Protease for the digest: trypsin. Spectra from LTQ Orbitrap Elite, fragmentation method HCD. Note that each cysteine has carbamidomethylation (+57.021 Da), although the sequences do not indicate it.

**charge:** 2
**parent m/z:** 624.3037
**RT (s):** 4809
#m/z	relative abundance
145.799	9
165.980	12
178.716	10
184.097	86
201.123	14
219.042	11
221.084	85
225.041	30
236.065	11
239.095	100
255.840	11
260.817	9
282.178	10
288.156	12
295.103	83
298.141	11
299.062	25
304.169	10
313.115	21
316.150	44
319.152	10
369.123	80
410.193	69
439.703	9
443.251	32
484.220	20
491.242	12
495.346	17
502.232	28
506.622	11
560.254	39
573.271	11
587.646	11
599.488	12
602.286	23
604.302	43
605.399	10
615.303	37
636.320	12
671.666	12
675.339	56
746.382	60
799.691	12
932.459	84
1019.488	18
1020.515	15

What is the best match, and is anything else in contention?
K[+100.0160]SWAAGDAVSR
Estimated confidence: 0.99

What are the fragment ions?
ion	m/z
y6	604.30
y7 +A	675.34
y8 +A	746.38
y9 +W	932.46
y10 +S	1019.49
b2 +K[+100.0160]S	316.15
b3 +W	502.23
b4 +A	573.27
b2-H2O	298.14
b3-H2O	484.22
a1	201.12
a2	288.16
precursor-H2O^2	615.30

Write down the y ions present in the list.
y6, y7, y8, y9 and y10.

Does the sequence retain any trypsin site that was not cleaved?
None.

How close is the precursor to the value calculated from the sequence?
Expected m/z 624.3044; deviation -1.1 ppm.

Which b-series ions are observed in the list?
b2, b3 and b4.